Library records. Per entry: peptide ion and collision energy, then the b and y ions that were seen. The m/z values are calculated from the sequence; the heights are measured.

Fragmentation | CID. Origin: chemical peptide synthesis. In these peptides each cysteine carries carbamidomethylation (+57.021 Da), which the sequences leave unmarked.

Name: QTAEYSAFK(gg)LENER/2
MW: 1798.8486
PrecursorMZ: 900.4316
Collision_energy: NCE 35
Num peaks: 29
301.1506 1 b3+
304.1616 8 y2+
418.2045 38 y3+
430.1932 4 b4+
525.2723 2 y7++
547.2471 55 y4+
560.7909 2 y8++
593.2566 4 b5+
604.3069 6 y9++
627.3117 2 b10++
660.3311 100 y5+
680.2886 3 b6+
685.8386 32 y10++
750.3599 10 y11++
751.3257 4 b7+
785.8784 25 y12++
836.4023 7 y13++
902.4690 10 y6+
1049.5375 72 y7+
1120.5746 44 y8+
1140.5320 14 b9+
1207.6066 73 y9+
1253.6161 11 b10+
1370.6699 28 y10+
1382.6587 10 b11+
1496.7015 2 b12+
1499.7125 7 y11+
1570.7496 4 y12+
1625.7441 4 b13+

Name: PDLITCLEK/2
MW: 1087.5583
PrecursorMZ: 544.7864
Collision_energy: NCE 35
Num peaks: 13
213.0870 33 b2+
276.1554 5 y2+
326.1711 43 b3+
389.2395 4 y3+
439.2551 22 b4+
496.2601 1 y8++
650.3178 100 y5+
700.3334 3 b6+
763.4019 47 y6+
813.4175 4 b7+
876.4859 55 y7+
942.4601 9 b8+
991.5129 20 y8+

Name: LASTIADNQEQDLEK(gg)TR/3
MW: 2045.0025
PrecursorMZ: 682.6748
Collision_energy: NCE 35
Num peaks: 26
272.1605 2 b3+
276.1666 5 y2+
373.2082 4 b4+
380.7192 5 y5++
438.2327 2 y6++
486.2922 18 b5+
502.2620 2 y7++
518.3045 8 y3+
557.3293 6 b6+
566.7833 3 y8++
647.3471 14 y4+
672.3563 2 b7+
687.8340 4 y10++
745.3475 44 y11++
760.4312 3 y5+
780.8661 100 y12++
837.4081 47 y13++
875.4581 3 y6+
887.9319 26 y14++
914.4578 2 b9+
931.4479 67 y15++
966.9665 14 y16++
1003.5167 2 y7+
1043.5004 1 b10+
1132.5593 1 y8+
1286.5859 2 b12+

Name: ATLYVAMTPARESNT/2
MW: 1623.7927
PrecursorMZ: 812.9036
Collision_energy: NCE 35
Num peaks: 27
387.6907 2 y7++
449.2395 5 b4+
450.1831 3 y4+
503.7347 3 y9++
548.3079 12 b5+
588.3157 2 b11++
606.2842 9 y5+
619.3450 15 b6+
652.8370 3 b12++
670.3192 6 y12++
677.3213 3 y6+
696.3530 8 b13++
726.8612 6 y13++
750.3855 21 b7+
753.3745 27 b14++
774.3741 100 y7+
777.3851 2 y14++
851.4332 28 b8+
875.4218 54 y8+
1006.4622 31 y9+
1019.5230 3 b10+
1077.4994 35 y10+
1175.6241 8 b11+
1176.5677 17 y11+
1304.6667 6 b12+
1339.6311 1 y12+
1391.6987 9 b13+

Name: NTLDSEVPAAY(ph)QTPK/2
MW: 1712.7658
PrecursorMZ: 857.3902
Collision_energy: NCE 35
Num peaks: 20
329.1819 1 b3+
345.2133 1 y3+
444.2089 3 b4+
473.2718 2 y4+
531.2409 1 b5+
660.2835 7 b6+
716.3015 7 y5+
749.8449 7 y13++
759.3519 37 b7+
787.3386 4 y6+
800.3687 2 y14++
927.4418 2 b9+
955.4285 100 y8+
998.4789 3 b10+
1054.4969 23 y9+
1183.5394 2 y10+
1270.5715 7 y11+
1369.5671 2 b12+
1385.5985 6 y12+
1470.6149 2 b13+

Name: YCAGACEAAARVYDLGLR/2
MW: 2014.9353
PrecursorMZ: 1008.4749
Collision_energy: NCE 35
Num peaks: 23
345.2245 2 y3+
458.3085 67 y4+
573.3355 2 y5+
602.8435 5 y11++
736.3988 3 y6+
747.3801 4 y13++
811.4094 2 y15++
812.2702 2 b7+
835.4672 4 y7+
836.3663 2 b15++
846.9279 5 y16++
864.8771 1 b16++
883.3073 1 b8+
926.9433 1 y17++
954.3444 6 b9+
991.5684 6 y8+
1181.4827 3 b11+
1204.6797 3 y11+
1280.5510 2 b12+
1443.6144 3 b13+
1558.6414 100 b14+
1671.7253 2 b15+
1841.8309 5 b17+

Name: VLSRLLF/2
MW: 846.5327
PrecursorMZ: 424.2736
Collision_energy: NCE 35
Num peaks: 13
166.0863 33 y1+
213.1598 27 b2+
279.1703 6 y2+
300.1918 1 b3+
341.7342 19 b6++
374.7394 2 y6++
392.2544 3 y3+
456.2929 2 b4+
548.3555 2 y4+
569.3770 9 b5+
635.3875 100 y5+
682.4610 57 b6+
748.4716 6 y6+

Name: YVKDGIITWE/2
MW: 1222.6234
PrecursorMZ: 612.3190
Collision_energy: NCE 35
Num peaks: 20
263.1390 19 b2+
334.1397 39 y2+
391.2340 6 b3+
435.1874 39 y3+
445.7527 2 b8++
481.2531 8 y8++
506.2609 9 b4+
530.7873 6 y9++
538.7924 38 b9++
548.2715 44 y4+
563.2824 8 b5+
661.3555 3 y5+
676.3665 46 b6+
718.3770 4 y6+
789.4505 83 b7+
833.4039 16 y7+
890.4982 72 b8+
961.4989 100 y8+
1060.5674 3 y9+
1076.5775 22 b9+

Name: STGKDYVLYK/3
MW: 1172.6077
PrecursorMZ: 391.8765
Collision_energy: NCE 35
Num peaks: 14
147.1128 4 y1+
189.0870 17 b2+
212.1337 12 y3++
261.6679 4 y4++
310.1761 12 y2+
374.2034 17 b4+
376.1847 25 b7++
423.2602 67 y3+
493.2713 100 y8++
514.2584 21 b9++
522.3286 12 y4+
543.7951 12 y9++
652.2937 8 b6+
751.3621 4 b7+

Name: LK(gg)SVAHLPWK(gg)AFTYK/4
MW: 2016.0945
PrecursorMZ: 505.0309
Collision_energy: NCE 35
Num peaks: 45
147.1128 1 y1+
250.8134 2 b6+++
271.6685 4 b4++
279.6497 4 y4++
310.1761 9 y2+
315.1683 6 y5++
353.1870 3 y7+++
356.2292 5 b2+
375.7165 36 b6++
382.8855 3 b9+++
385.5380 3 y8+++
411.2238 26 y3+
423.2326 4 y9+++
432.2585 30 b7++
436.2372 12 y6++
443.2613 5 b3+
463.5981 100 b10+++
468.9189 7 y10+++
480.7849 11 b8++
487.2771 73 b11+++
492.5980 7 y11+++
525.6208 2 y12+++
529.2769 2 y7++
536.2999 23 b12+++
542.3297 3 b4+
554.6315 9 y13+++
558.2922 58 y4+
569.9825 9 b13+++
573.8246 61 b9++
577.8033 31 y8++
613.3668 7 b5+
624.3369 5 b14+++
629.3293 92 y5+
634.3453 8 y9++
635.3441 51 y14+++
694.8935 11 b10++
702.8748 3 y10++
730.4120 6 b11++
738.3933 3 y11++
750.4257 7 b6+
803.9463 1 b12++
831.4435 2 y13++
854.4701 1 b13++
863.5098 11 b7+
871.4672 2 y6+

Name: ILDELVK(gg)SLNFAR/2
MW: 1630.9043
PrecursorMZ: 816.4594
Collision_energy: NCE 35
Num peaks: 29
246.1561 4 y2+
342.2024 10 b3+
393.2245 17 y3+
463.2713 2 b7++
471.2449 15 b4+
475.2643 3 y7++
507.2674 48 y4+
524.7985 6 y8++
581.3406 3 y9++
584.3290 12 b5+
620.3515 22 y5+
645.8619 10 y10++
683.3974 30 b6+
693.8850 5 b11++
703.3754 28 y11++
707.3835 100 y6+
729.4036 5 b12++
759.9174 28 y12++
925.5353 36 b7+
949.5214 77 y7+
1012.5673 13 b8+
1048.5898 41 y8+
1125.6514 22 b9+
1161.6738 14 y9+
1239.6943 10 b10+
1290.7164 3 y10+
1386.7627 9 b11+
1405.7434 4 y11+
1457.7998 10 b12+